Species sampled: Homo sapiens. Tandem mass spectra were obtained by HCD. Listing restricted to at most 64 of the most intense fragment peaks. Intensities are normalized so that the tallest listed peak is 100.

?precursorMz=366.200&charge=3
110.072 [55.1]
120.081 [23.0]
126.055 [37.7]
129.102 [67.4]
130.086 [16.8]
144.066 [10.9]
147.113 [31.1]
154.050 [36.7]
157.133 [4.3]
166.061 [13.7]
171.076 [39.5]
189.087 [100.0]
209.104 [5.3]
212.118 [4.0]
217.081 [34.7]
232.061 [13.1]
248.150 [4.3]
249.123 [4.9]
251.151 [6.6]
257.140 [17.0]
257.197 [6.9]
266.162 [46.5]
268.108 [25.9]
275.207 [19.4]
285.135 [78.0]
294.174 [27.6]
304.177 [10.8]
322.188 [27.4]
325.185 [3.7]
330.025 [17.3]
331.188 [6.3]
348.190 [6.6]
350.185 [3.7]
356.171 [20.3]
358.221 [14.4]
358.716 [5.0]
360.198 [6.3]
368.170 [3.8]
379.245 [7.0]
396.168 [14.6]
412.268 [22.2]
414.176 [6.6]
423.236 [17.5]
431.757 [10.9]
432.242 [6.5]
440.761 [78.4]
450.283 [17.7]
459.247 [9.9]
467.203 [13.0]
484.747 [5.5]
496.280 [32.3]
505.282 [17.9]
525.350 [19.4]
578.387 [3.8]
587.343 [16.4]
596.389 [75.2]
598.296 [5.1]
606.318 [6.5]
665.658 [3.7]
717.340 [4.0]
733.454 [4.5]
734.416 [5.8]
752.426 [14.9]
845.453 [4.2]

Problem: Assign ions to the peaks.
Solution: 147.11 (y1+ +K), 275.21 (y2+ +K), 412.27 (y3+ +H), 525.35 (y4+ +L), 596.39 (y5+ +A), 440.76 (y7++ +FH), 294.17 (y7+++), 505.28 (y8++ +E), 217.08 (b2+ +SE), 129.10 (y1-H2O+), 130.09 (y1-NH3+), 257.20 (y2-H2O+), 358.72 (y6-NH3++), 496.28 (y8-H2O++), 189.09 (a2+), 360.20 (p-H2O+++), 209.10 (internal-HA), 251.15 (internal-LH), 257.14 (internal-FH-CO), 266.16 (internal-HK), 285.14 (internal-FH), 322.19 (internal-HAL), 356.17 (internal-FHA), 379.25 (internal-LHK), 396.17 (internal-EFH-H2O), 414.18 (internal-EFH), 450.28 (internal-ALHK), 459.25 (internal-HALH), 110.07 (imm. H), 120.08 (imm. F)

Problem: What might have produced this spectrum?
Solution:
1) SEFHALHKK (confidence 99%)